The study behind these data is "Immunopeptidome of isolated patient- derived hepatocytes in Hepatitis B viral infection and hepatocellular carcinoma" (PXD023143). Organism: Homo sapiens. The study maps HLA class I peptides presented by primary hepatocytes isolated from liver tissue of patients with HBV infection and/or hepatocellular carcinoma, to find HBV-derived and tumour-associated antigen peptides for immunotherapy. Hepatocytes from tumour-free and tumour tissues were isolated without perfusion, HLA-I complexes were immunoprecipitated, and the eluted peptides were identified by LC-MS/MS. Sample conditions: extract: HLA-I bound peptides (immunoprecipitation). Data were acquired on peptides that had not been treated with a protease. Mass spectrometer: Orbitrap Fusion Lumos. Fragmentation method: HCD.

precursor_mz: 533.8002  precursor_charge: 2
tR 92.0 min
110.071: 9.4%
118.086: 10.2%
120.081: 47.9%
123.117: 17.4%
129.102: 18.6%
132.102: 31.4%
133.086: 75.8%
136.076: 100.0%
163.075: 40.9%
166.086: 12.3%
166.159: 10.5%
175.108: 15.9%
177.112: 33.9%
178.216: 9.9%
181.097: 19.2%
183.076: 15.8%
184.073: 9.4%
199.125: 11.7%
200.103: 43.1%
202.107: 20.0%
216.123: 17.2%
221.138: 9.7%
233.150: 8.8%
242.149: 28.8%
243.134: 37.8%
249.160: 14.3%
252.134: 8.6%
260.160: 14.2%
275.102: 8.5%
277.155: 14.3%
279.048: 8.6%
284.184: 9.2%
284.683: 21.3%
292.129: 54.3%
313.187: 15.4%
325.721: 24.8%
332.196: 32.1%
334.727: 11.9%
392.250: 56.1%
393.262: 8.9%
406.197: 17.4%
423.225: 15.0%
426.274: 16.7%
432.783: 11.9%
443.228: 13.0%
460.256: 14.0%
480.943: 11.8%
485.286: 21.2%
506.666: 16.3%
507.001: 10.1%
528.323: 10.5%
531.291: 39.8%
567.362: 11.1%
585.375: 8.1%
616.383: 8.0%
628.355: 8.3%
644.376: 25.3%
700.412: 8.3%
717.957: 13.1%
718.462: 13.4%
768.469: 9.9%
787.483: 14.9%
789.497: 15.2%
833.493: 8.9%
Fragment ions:
m/z 132.102: y1 +L
m/z 260.160: y2 +Q
m/z 423.225: y3 +Y
m/z 200.103: b2 +AQ
m/z 313.187: b3 +I
m/z 460.256: b4 +F
m/z 531.291: b5 +A
m/z 644.376: b6 +I
m/z 242.149: y2-18
m/z 243.134: y2-17
m/z 406.197: y3-17
m/z 183.076: b2-17
m/z 443.228: b4-17
m/z 616.383: a6
m/z 332.196: int IFA
m/z 120.081: imm. F
m/z 136.076: imm. Y
Interpretation: AQIFAIYQL [secure, 99%]
PTMs: none
Molecular formula: C52H79N11O13
Theoretical neutral mass: 1065.5859 Da
Source protein: Lipopolysaccharide-responsive and beige-like anchor protein (LRBA, P50851)
Position in protein: 374-382
Measured neutral mass: 1065.586 Da